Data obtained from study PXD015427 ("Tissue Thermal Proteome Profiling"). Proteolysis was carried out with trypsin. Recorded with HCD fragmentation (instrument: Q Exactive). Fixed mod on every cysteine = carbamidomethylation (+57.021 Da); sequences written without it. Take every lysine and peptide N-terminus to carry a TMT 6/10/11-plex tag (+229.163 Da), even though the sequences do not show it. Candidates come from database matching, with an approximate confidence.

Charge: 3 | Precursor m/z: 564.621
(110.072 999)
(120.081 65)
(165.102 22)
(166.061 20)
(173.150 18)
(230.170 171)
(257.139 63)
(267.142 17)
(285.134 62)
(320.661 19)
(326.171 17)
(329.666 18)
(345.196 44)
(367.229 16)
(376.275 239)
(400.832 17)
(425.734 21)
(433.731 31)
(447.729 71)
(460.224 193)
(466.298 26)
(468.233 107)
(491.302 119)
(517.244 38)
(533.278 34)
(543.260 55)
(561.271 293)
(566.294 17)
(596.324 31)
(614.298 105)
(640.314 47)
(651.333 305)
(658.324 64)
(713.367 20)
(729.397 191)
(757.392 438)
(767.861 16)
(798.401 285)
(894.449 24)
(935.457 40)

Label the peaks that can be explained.
imm. H: 110.072
imm. F: 120.081
whole tag: 230.170
int. HF-CO: 257.139
int. HF: 285.134
y3++: 326.171
b1: 345.196
y1: 376.275
b6++: 447.729
b2: 460.224
y5++: 468.233
y2: 491.302
a3: 533.278
b3-H2O: 543.260
b3: 561.271
y7++: 566.294
b4-H2O: 640.314
y3: 651.333
b4: 658.324
a5: 729.397
b5: 757.392
y4: 798.401
b6: 894.449
y5: 935.457

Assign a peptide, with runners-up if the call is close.
1) DDTPVHFCDK, probability 0.99

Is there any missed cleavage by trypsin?
No missed cleavages.

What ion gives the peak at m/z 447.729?
m/z: 447.729 | Ion: b6++ | Description: the first 6 residues (DDTPVH), charge 2+